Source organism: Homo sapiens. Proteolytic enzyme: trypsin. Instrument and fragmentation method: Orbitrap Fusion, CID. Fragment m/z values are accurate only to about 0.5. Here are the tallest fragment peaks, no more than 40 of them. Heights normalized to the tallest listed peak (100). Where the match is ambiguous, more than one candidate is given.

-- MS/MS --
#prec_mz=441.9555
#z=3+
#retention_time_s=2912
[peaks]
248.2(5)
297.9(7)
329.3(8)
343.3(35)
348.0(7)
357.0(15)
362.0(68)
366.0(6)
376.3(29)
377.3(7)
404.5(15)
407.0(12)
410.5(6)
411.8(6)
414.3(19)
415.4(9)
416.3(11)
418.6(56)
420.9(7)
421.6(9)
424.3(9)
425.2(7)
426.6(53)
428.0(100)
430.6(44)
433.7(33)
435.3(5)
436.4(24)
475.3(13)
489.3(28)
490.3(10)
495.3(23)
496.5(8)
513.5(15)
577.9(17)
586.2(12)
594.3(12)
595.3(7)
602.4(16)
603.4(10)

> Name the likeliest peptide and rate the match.
- (+229.16)-QHVQILK(+229.16): 0.90

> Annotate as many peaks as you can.
* 248.2 = b2^2
* 362.0 = b4^2
* 366.0 = y4^2
* 376.3 = y1
* 377.3 = y1 M+1
* 418.6 = b5^2
* 489.3 = y2
* 490.3 = y2 M+1
* 495.3 = b2
* 594.3 = b3
* 602.4 = y3